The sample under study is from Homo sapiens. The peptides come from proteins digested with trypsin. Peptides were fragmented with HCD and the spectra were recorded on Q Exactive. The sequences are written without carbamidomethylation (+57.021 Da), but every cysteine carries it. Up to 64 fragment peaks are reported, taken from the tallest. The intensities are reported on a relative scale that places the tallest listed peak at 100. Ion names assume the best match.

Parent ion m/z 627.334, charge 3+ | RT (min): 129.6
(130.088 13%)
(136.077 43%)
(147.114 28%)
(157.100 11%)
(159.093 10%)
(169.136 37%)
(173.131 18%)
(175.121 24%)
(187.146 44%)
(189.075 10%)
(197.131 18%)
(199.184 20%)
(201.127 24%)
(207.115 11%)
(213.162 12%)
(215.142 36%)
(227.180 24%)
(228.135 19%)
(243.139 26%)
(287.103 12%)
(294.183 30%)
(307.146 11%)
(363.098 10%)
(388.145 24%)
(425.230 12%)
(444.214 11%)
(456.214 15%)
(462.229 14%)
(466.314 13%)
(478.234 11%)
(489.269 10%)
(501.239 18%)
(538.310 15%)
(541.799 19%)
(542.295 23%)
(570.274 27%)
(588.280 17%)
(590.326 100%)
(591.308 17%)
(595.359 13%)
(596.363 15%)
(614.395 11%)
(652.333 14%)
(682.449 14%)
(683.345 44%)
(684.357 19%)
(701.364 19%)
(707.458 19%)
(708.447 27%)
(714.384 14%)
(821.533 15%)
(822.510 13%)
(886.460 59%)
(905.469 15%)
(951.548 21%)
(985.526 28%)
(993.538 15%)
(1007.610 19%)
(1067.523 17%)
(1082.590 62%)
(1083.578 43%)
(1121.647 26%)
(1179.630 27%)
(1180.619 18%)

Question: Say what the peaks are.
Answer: 147.114 [y1]; 294.183 [y2]; 425.230 [y3]; 538.310 [y4]; 886.460 [y7]; 985.526 [y8]; 1082.590 [y9]; 541.799 [y9 2+]; 1179.630 [y10]; 590.326 [y10 2+]; 215.142 [b2]; 501.239 [b5]; 701.364 [b7]; 130.088 [y1-NH3]; 197.131 [b2-H2O]; 683.345 [b7-H2O]; 187.146 [a2]; 287.103 [int GND]

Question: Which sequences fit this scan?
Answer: ITGNDLSPPVSFNLMFK - confident

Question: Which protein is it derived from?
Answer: Glycine--tRNA ligase (GARS1, P41250), residues 267 to 283.